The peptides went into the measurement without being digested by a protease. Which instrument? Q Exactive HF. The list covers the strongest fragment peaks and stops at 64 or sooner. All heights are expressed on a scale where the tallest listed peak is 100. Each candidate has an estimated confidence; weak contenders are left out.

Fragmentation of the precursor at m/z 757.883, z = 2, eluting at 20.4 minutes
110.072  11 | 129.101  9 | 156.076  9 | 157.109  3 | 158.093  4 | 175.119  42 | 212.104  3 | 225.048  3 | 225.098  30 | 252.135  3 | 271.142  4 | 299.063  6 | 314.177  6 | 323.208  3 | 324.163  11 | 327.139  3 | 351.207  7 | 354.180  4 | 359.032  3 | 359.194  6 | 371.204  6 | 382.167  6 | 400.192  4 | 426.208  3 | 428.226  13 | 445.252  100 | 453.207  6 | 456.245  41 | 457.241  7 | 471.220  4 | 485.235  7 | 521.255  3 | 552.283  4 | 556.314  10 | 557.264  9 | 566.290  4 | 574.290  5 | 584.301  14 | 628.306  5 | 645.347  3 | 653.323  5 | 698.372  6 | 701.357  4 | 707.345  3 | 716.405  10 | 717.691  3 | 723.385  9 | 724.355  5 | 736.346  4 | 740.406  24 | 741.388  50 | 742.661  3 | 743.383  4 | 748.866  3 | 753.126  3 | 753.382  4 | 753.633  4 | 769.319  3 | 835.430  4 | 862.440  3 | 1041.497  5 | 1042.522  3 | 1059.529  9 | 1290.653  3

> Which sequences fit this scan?
* SHVEVTPHTAPPGVS [99%]

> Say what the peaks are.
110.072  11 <imm. H> | 129.101  9 <?> | 156.076  9 <?> | 157.109  3 <?> | 158.093  4 <?> | 175.119  42 <?> | 212.104  3 <?> | 225.048  3 <?> | 225.098  30 <b2> | 252.135  3 <internal PPG> | 271.142  4 <?> | 299.063  6 <?> | 314.177  6 <?> | 323.208  3 <?> | 324.163  11 <b3> | 327.139  3 <?> | 351.207  7 <?> | 354.180  4 <?> | 359.032  3 <?> | 359.194  6 <y4> | 371.204  6 <?> | 382.167  6 <?> | 400.192  4 <?> | 426.208  3 <?> | 428.226  13 <?> | 445.252  100 <?> | 453.207  6 <b4> | 456.245  41 <y5> | 457.241  7 <?> | 471.220  4 <?> | 485.235  7 <?> | 521.255  3 <b10-H2O++> | 552.283  4 <b5> | 556.314  10 <?> | 557.264  9 <?> | 566.290  4 <?> | 574.290  5 <?> | 584.301  14 <?> | 628.306  5 <?> | 645.347  3 <?> | 653.323  5 <b6> | 698.372  6 <?> | 701.357  4 <?> | 707.345  3 <?> | 716.405  10 <?> | 717.691  3 <?> | 723.385  9 <?> | 724.355  5 <?> | 736.346  4 <?> | 740.406  24 <?> | 741.388  50 <?> | 742.661  3 <?> | 743.383  4 <?> | 748.866  3 <precursor-H2O++> | 753.126  3 <?> | 753.382  4 <?> | 753.633  4 <?> | 769.319  3 <?> | 835.430  4 <?> | 862.440  3 <y9> | 1041.497  5 <b10-H2O> | 1042.522  3 <?> | 1059.529  9 <b10> | 1290.653  3 <y13>

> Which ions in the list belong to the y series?
y4, y5, y9 and y13.

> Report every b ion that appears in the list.
b2, b3, b4, b5, b6 and b10.

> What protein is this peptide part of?
Lipopolysaccharide-responsive and beige-like anchor protein (LRBA, P50851), residues 1617 to 1631.

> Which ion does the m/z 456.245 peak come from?
The peak at m/z 456.245 is y5: the last 5 residues (PPGVS), charge 1+.